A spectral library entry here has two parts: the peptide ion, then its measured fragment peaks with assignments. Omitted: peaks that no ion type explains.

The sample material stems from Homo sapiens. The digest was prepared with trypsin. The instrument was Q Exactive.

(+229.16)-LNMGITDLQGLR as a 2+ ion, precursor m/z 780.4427
(230.17,999) tag ion
(586.37,887) y5
(974.52,613) b7
(645.36,372) b4
(175.12,360) y1
(457.30,341) b2
(343.25,286) b1
(315.26,271) a1
(1217.63,251) y11
(758.44,213) b5
(972.55,174) y9
(1103.59,138) y10
(158.09,129) y1-NH3
(588.34,121) b3
(859.49,118) b6
(730.45,109) a5
(1087.60,105) b8
(560.34,94) a3
(299.17,92) int(LQG)
(802.44,88) y7
(345.22,83) y3
(328.20,83) y3-NH3
(1200.61,74) y11-NH3
(771.93,70) parent-NH3²⁺
(429.30,68) a2
(701.40,63) y6
(456.26,63) y4-NH3
(271.18,60) y2-NH3
(473.28,59) y4
(303.11,58) int(NMG)
(246.09,52) int(NM)
P(correct): 99%

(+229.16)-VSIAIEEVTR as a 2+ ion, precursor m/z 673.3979
(230.17,999) tag ion
(600.39,406) b4
(1017.56,384) y9
(175.12,360) y1
(301.24,302) a1
(971.56,291) b7
(329.24,290) b1
(842.52,285) b6
(713.47,209) b5
(529.35,175) b3
(504.28,146) y4
(375.23,140) y3
(416.27,129) b2
(102.05,127) immonium E
(817.44,119) y7
(259.14,112) y2-NH3
(201.12,60) int(SI)
(259.09,57) int(EE)
(272.16,56) int(SIA)
(158.09,56) y1-NH3
(930.52,53) y8
P(correct): 99%

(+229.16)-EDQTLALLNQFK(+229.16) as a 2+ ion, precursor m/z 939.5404
(230.17,999) tag ion
(887.47,939) b6
(474.24,819) b2
(816.43,586) b5
(703.35,571) b4
(1000.55,469) b7
(376.28,426) y1
(602.30,339) b3
(523.34,300) y2
(765.45,292) y4
(878.53,234) y5
(359.21,225) b1
(675.35,216) a4
(331.22,203) a1
(788.43,187) a5
(1062.65,168) y7
(651.40,156) y3
(991.61,155) y6
(1113.63,150) b8
(685.33,130) b4-H2O
(574.30,107) a3
(798.42,101) b5-H2O
(859.47,85) a6
(634.38,82) y3-NH3
(1227.68,82) b9
(931.03,72) parent-NH3²⁺
(1175.73,59) y8
(972.56,58) a7
(748.42,57) y4-NH3
(869.46,54) b6-H2O
(298.21,42) int(LAL)
P(correct): 99%

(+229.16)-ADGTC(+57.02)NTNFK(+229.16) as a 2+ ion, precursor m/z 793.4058
(230.17,999) tag ion
(416.23,367) b2
(376.28,242) y1
(848.38,212) b6
(301.21,170) b1
(273.21,145) a1
(523.34,140) y2
(473.25,91) b3
(574.30,83) b4
(546.31,83) a4
(1063.46,73) b8
(637.39,71) y3
(706.34,68) a5
(216.10,59) int(NT)
(738.43,58) y4
(734.34,56) b5
(1170.58,52) y8
(198.09,36) int(NT-H2O)
(120.08,32) immonium F
P(correct): 99%

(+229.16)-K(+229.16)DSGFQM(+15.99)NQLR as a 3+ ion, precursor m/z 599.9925
(702.46,999) b2
(965.58,702) a5
(230.17,666) tag ion
(1121.63,635) b6
(175.12,604) y1
(1032.52,324) y9-CH4SO
(993.58,298) b5
(1093.64,297) a6
(1318.72,293) b8-CH4SO
(423.76,271) b4²⁺
(101.07,203) immonium Q
(120.08,161) immonium F
(395.25,138) b3²⁺
(613.34,125) y5-CH4SO
(1147.55,71) y10-CH4SO
P(correct): 98%